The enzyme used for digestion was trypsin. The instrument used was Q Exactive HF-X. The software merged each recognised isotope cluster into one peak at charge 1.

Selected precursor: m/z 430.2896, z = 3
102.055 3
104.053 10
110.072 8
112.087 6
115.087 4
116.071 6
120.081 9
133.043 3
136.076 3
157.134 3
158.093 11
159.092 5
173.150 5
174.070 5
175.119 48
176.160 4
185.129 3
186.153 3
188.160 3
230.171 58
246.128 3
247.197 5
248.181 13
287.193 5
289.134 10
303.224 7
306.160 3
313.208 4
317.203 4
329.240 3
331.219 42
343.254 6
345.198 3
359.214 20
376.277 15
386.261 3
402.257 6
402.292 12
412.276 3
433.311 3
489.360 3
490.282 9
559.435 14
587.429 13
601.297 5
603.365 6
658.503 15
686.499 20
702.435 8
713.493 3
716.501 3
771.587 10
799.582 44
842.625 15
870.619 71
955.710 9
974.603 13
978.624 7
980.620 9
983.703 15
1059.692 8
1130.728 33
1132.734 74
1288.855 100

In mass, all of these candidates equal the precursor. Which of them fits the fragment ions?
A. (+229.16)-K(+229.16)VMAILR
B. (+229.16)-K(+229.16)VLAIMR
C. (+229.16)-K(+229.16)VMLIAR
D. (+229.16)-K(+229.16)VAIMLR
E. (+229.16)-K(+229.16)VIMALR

Option: B; peptide: (+229.16)-K(+229.16)VLAIMR.

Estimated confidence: 99%
Labelled peaks: p at 1288.855, b4 at 870.619, tag ion at 230.171, y1 at 175.119, b3 at 799.582, b2 at 686.499, a2 at 658.503, b5 at 983.703, a4 at 842.625, a1 at 559.435, b1 at 587.429, y1-NH3 at 158.093, immonium M at 104.053, a3 at 771.587, y2-NH3 at 289.134, a5 at 955.710, y4 at 490.282, y6 at 702.435, immonium R-NH3 at 112.087, y5 at 603.365, y2 at 306.160